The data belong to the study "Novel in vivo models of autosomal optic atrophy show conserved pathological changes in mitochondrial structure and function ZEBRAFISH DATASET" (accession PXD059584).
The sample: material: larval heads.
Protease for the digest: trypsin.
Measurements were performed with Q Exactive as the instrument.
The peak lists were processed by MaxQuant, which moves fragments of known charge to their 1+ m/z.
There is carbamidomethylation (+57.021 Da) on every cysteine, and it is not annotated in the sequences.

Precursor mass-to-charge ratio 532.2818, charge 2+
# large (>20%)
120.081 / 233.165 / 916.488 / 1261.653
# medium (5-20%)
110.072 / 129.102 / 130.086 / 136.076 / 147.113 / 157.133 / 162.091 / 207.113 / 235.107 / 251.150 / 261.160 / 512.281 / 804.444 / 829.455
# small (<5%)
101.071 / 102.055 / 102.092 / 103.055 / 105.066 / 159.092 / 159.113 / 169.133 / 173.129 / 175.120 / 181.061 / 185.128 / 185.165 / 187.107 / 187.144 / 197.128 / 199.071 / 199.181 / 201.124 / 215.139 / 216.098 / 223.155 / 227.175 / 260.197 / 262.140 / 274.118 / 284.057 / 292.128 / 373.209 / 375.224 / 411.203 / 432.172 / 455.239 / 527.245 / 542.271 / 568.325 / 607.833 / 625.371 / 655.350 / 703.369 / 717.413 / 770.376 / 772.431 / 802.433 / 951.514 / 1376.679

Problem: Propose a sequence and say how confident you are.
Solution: FSGFLHLDK 99%

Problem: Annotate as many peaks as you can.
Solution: 120.081 = imm F, 233.165 = internal FL-CO, 916.488 = y8, 207.113 = a2, 829.455 = y7, 147.113 = y1, 110.072 = imm H, 129.102 = y1-H2O, 512.281 = y4, 130.086 = y1-NH3, 235.107 = b2, 261.160 = internal FL, 251.150 = internal LH, 625.371 = y5, 455.239 = internal GFLH, 274.118 = b3-H2O, 262.140 = y2, 223.155 = internal LH-CO, 802.433 = b7, 375.224 = y3, 292.128 = b3, 772.431 = y6

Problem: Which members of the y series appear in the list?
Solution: y1, y2, y3, y4, y5, y6, y7 and y8.

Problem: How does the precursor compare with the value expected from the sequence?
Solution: Error in ppm: -0.7 (calculated m/z 532.2822).